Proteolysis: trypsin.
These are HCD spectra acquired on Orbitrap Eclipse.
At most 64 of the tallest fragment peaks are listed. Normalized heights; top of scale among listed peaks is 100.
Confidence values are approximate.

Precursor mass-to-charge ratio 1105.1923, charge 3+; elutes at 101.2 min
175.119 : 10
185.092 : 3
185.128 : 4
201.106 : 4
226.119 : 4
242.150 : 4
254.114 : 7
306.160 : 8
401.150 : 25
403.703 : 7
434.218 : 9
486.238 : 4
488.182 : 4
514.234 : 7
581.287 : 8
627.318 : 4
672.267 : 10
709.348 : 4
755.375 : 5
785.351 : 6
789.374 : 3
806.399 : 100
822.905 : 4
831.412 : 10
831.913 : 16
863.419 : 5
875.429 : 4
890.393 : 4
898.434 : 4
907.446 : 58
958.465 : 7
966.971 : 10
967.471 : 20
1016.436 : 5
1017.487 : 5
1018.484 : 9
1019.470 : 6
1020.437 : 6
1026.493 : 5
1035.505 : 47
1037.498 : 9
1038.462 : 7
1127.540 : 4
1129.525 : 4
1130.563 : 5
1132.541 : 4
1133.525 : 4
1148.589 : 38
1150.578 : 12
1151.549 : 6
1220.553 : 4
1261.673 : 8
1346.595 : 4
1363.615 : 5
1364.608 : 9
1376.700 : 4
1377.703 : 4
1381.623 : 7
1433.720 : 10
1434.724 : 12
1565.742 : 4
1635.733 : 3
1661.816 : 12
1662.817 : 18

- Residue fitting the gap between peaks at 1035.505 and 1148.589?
  Observed difference: 113.084. Matching residue: leucine or isoleucine (L/I). Residue mass: 113.084.

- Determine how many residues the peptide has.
  The peptide is 31 residues long.

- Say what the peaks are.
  [(175.12, "y1 +R"), (306.16, "y2 +M"), (434.22, "y3 +Q"), (581.29, "y4 +F"), (709.35, "y5 +Q"), (806.40, "y6 +P"), (403.70, "y6++"), (907.45, "y7 +T"), (1035.51, "y8 +Q"), (1148.59, "y9 +L"), (1261.67, "y10 +I"), (1376.70, "y11 +D"), (1433.72, "y12 +G"), (1661.82, "y14 +PM"), (831.41, "y14++"), (966.97, "y17++ +PSS"), (185.13, "b2 +IA"), (890.39, "b9"), (1381.62, "b14"), (789.37, "y6-NH3"), (1017.49, "y8-H2O"), (1018.48, "y8-NH3"), (822.91, "y14-NH3++"), (958.47, "y17-NH3++"), (1020.44, "b10-NH3"), (1220.55, "b12-NH3"), (1363.62, "b14-H2O"), (1364.61, "b14-NH3"), (185.09, "internal SP"), (226.12, "internal PQ"), (242.15, "internal LQ"), (401.15, "internal PMGD"), (514.23, "internal PMGDI"), (627.32, "internal PMGDIL"), (831.91, "y14++ iso1"), (967.47, "y17++ iso1"), (1377.70, "y11 iso1"), (1434.72, "y12 iso1"), (1662.82, "y14 iso1")]

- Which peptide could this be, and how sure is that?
  IASSSSENNFLSGSPSSPMGDILQTPQFQMR [99%]

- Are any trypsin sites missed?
  No, none.

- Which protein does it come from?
  Nuclear mitotic apparatus protein 1 (I79_017912, G3I3A8), residues 78 to 108; the same sequence is also encoded elsewhere (other genes: 4).

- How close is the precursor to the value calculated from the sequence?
  The theoretical value, m/z 1105.1870, yields a relative error of +4.8 ppm.

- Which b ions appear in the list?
  b2, b9 and b14.